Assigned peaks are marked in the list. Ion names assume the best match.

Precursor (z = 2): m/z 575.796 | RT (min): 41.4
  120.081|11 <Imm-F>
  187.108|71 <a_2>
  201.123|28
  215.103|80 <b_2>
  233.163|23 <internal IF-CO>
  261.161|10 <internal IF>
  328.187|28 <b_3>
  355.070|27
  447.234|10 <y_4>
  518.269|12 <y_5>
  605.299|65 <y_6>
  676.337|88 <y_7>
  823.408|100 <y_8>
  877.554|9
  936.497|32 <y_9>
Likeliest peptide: DVIFASATGNR
Confidence: confident
Modifications: none; Formula: C49H79N15O17; Explained intensity: 89%; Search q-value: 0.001; Observed mass: 1149.577 Da; Order not fixed by the main ion series: D1-V2, T8-R11

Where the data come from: Sample details: organism: Medusavirus; material: purified virus particles; extract: whole virion proteins, tryptic digest; genome: AP018495. Peptides were generated by digestion with trypsin. The instrument used was Q Exactive Plus.